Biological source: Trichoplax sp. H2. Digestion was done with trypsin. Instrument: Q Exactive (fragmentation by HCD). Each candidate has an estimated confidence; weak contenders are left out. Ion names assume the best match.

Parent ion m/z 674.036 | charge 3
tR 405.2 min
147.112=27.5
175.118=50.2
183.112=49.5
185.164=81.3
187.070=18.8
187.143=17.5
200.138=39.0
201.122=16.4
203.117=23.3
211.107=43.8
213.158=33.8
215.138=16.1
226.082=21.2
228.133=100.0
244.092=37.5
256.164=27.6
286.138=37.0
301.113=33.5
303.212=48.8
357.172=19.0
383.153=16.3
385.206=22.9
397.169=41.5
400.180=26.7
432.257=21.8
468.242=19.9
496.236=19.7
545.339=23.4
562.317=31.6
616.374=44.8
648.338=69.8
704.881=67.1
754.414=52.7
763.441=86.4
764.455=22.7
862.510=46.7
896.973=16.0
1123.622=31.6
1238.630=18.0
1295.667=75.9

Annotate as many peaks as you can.
* 175.118 = y(1)
* 303.212 = y(2)
* 432.257 = y(3)
* 545.339 = y(4)
* 616.374 = y(5)
* 763.441 = y(6)
* 862.510 = y(7)
* 1123.622 = y(10)
* 562.317 = y(10)++
* 1295.667 = y(12)
* 648.338 = y(12)++
* 704.881 = y(13)++
* 754.414 = y(14)++
* 896.973 = y(17)++
* 228.133 = b(2)
* 357.172 = b(3)
* 211.107 = b(2)-NH3
* 397.169 = b(4)-NH3
* 496.236 = b(5)-NH3
* 200.138 = a(2)
* 185.164 = internal-VI-CO
* 187.070 = internal-EG
* 213.158 = internal-VI
* 226.082 = internal-NE-H2O
* 244.092 = internal-NE
* 256.164 = internal-GVV
* 286.138 = internal-EGV
* 301.113 = internal-NEG
* 385.206 = internal-EGVV
* 400.180 = internal-NEGV

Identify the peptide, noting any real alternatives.
1) LNEGVVIGDGGFVFALEKR | firm

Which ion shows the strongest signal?
m/z 228.133 is identified as b(2), representing the first 2 residues (LN), charge 1+.

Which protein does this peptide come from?
Hcy-binding domain-containing protein (TRIADDRAFT_63716, B3RR62, Trichoplax adhaerens), residues 59 to 77.